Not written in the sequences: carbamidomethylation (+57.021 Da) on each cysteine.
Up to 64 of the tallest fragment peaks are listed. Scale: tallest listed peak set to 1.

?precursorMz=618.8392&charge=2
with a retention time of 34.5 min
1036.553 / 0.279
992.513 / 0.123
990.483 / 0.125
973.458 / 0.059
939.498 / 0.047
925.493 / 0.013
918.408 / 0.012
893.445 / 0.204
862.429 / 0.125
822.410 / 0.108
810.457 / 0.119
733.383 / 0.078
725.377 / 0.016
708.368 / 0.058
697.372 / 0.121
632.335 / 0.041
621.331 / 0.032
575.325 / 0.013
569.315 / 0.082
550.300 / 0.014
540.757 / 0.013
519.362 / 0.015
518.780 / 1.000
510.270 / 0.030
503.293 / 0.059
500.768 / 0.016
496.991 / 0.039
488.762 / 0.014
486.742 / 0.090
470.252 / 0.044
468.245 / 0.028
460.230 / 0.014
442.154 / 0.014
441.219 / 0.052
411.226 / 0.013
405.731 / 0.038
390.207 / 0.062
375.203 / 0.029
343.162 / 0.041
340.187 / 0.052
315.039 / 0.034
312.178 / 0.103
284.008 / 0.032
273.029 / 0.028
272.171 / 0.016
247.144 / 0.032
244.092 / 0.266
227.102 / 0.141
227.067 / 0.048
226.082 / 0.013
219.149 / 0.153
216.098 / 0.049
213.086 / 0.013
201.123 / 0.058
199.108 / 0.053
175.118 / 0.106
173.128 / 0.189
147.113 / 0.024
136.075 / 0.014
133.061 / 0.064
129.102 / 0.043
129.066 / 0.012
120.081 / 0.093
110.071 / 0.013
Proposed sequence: SLPEIQKEHR
How sure: confident, 99%
Formula: C53H89N17O17
Error: +1.3 ppm
Matched intensity: 53%
Bond coverage: 9 of 9
Protein match: Structural maintenance of chromosomes protein 4 (SMC4, Q9NTJ3)
Residues: 982-991
Order not shown by the fragments: none
Marked peaks:
175.118: y1
312.178: y2
441.219: y3
569.315: y4
697.372: y5
810.457: y6
405.731: y6++
939.498: y7
470.252: y7++
1036.553: y8
518.780: y8++
575.325: y9++
201.123: b2
925.493: b8
340.187: y5-H2O++
510.270: y8-NH3++
173.128: a2
199.108: int PE-CO
227.102: int PE
468.245: int PEIQ
725.377: int PEIQKE
110.071: imm(H)

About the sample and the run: The biological material was derived from Homo sapiens. Tandem mass spectra were obtained by HCD.